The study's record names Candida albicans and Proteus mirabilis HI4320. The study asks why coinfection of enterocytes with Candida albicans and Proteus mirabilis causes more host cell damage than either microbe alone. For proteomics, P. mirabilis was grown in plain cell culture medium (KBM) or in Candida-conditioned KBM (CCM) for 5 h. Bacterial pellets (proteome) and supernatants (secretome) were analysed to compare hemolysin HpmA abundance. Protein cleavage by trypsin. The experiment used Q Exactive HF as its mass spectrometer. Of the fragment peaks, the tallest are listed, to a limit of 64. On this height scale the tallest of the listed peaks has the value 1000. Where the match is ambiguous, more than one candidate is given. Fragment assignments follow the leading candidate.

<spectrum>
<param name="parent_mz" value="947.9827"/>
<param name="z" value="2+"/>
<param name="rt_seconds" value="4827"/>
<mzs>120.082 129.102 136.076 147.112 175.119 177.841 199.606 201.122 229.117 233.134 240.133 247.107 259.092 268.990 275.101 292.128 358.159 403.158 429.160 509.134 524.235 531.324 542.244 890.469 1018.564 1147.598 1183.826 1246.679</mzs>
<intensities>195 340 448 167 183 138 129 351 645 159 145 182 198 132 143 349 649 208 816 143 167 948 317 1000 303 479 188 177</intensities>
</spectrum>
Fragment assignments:
890.469  y8
531.324  y5
358.159  b3
229.117  b2
1147.598  y10
136.076  imm(Y)
201.122  a2
292.128  int. YQ
1018.564  y9
259.092  int. EE
120.082  imm(F)
175.119  y1
1246.679  y11
Candidate: VEEYQVEKPFDGVISR, 0.99
Formula: C85H131N21O28 | Theoretical neutral mass: 1893.9472 Da | Precursor error: +1.9 ppm | Share of listed intensity explained: 64% | Protein's organism: Proteus mirabilis | Stretches of unproven order: V1-E2, Y4-Q5, P9-D11, G12-S15